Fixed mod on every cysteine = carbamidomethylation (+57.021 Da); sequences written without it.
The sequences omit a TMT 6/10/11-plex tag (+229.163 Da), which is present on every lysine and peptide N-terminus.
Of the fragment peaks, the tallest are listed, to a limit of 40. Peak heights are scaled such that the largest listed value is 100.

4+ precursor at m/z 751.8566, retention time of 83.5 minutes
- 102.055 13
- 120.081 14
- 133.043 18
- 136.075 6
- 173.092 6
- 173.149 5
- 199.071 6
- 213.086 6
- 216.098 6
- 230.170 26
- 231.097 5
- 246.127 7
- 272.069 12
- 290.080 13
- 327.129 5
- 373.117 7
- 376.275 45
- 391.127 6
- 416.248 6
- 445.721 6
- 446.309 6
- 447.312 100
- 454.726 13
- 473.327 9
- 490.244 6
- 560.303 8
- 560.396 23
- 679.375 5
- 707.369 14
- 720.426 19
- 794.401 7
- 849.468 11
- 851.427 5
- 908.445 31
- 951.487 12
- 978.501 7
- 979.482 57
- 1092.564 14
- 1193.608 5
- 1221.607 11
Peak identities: 376.275 (y1) | 447.312 (y2) | 560.396 (y3) | 720.426 (y4) | 849.468 (y5) | 1193.608 (y8) | 416.248 (b1) | 560.303 (b3) | 707.369 (b4) | 794.401 (b5) | 851.427 (b6) | 908.445 (b7) | 979.482 (b8) | 1092.564 (b9) | 1221.607 (b10) | 679.375 (a4) | 951.487 (a8) | 173.092 (TA internal) | 213.086 (ET-H2O internal) | 216.098 (NT internal) | 231.097 (ET internal) | 272.069 (EC-H2O internal) | 290.080 (EC internal) | 373.117 (CET-H2O internal) | 391.127 (CET internal) | 102.055 (E immonium) | 120.081 (F immonium) | 133.043 (C(cam) immonium) | 230.170 (cleaved tag)
Peptide: WSGFSGGAIECETAENTEECIAK [firm, 99%]
Elemental formula: C122[13C]8H200N30[15N]2O45S2; Calculated monoisotopic mass: 3003.3996 Da; Error: -0.8 ppm; Explained intensity: 87%; Bonds covered: 15 of 22; Source protein: Serotransferrin (TF, Q29443); Position in protein: 380-402; Protein's organism: Bos taurus; Measured neutral mass: 3003.397 Da

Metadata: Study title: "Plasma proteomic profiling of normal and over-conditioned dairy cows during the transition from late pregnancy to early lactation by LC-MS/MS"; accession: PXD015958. Species of origin: Bos taurus. Sample conditions: strain: Holstein; material: blood plasma. The digest was prepared with trypsin. Data acquired on Q Exactive Plus.